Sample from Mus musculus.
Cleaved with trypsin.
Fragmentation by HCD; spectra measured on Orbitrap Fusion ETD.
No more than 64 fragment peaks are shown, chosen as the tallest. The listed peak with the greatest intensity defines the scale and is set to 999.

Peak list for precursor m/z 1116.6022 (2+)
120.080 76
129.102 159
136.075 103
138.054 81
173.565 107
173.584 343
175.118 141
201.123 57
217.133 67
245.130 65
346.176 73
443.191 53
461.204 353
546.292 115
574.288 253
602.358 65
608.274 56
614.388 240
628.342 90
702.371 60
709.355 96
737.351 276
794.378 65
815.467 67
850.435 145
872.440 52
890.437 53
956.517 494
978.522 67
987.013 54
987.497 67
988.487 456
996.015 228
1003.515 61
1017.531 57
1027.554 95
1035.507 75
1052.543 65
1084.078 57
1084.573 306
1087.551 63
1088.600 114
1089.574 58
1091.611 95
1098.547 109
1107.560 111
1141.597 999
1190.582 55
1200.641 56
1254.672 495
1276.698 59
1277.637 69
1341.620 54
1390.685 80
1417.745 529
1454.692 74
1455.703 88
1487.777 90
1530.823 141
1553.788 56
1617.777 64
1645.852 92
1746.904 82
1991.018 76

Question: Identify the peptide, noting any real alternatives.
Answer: KIPFTDIYIGGAPQEVLQSR [near certain, 99%]

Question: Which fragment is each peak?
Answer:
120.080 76 imm(F)
129.102 159 ?
136.075 103 imm(Y)
138.054 81 ?
173.565 107 ?
173.584 343 ?
175.118 141 y1
201.123 57 ?
217.133 67 int(PF-CO)
245.130 65 int(PF)
346.176 73 int(PFT)
443.191 53 ?
461.204 353 int(PFTD)
546.292 115 ?
574.288 253 int(PFTDI)
602.358 65 y5
608.274 56 ?
614.388 240 ?
628.342 90 ?
702.371 60 b6
709.355 96 ?
737.351 276 int(PFTDIY)
794.378 65 ?
815.467 67 b7
850.435 145 ?
872.440 52 ?
890.437 53 ?
956.517 494 y8
978.522 67 b8
987.013 54 y18-H2O^2
987.497 67 y18-NH3^2
988.487 456 ?
996.015 228 y18^2
1003.515 61 ?
1017.531 57 ?
1027.554 95 y9
1035.507 75 ?
1052.543 65 y19^2
1084.078 57 ?
1084.573 306 y10
1087.551 63 ?
1088.600 114 ?
1089.574 58 ?
1091.611 95 b9
1098.547 109 ?
1107.560 111 ?
1141.597 999 y11
1190.582 55 ?
1200.641 56 ?
1254.672 495 y12
1276.698 59 b12
1277.637 69 ?
1341.620 54 ?
1390.685 80 ?
1417.745 529 y13
1454.692 74 ?
1455.703 88 ?
1487.777 90 ?
1530.823 141 y14
1553.788 56 ?
1617.777 64 ?
1645.852 92 y15
1746.904 82 y16
1991.018 76 y18

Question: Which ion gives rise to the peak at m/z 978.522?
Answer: What appears at m/z 978.522 is b8, namely the first 8 residues (KIPFTDIY), charge 1+.

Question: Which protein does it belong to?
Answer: Laminin subunit alpha-4 (Lama4, P97927), residues 1162 to 1181.

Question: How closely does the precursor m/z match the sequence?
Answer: Theory gives m/z 1116.6048; the error is then -2.3 ppm.

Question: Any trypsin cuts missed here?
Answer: missed=1; after K1.